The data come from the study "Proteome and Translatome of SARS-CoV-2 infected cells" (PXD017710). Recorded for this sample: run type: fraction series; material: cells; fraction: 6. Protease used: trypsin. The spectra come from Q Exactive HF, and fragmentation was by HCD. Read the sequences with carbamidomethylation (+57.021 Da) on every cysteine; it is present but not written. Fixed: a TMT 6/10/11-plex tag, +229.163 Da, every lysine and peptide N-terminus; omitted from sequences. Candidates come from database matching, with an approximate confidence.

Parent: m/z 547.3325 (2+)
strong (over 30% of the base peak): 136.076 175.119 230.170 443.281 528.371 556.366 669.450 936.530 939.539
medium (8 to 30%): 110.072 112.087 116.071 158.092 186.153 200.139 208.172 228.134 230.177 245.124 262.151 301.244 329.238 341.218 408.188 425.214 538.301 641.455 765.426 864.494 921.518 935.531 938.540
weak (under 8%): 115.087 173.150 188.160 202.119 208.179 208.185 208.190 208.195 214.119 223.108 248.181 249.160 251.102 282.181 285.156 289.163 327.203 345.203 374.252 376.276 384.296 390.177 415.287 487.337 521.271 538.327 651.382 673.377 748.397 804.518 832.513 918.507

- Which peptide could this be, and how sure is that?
  - VNLLYSR | secure, 99%

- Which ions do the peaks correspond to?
  b3 = 556.37, intact tag = 230.17, b2 = 443.28, y1 = 175.12, imm(Y) = 136.08, b4 = 669.45, a3 = 528.37, y6 = 765.43, b1 = 329.24, y2-NH3 = 245.12, y1-NH3 = 158.09, a1 = 301.24, internal NLL = 341.22, internal NL = 228.13, y3-NH3 = 408.19, internal NL-CO = 200.14, imm(R-NH3) = 112.09, a4 = 641.46, y2 = 262.15, y3 = 425.21, y4 = 538.30, p-H2O++ = 538.33, b5 = 832.51, internal YS = 251.10, y6-NH3 = 748.40, y5 = 651.38, internal YS-CO = 223.11, a5 = 804.52, a2 = 415.29, y4-NH3 = 521.27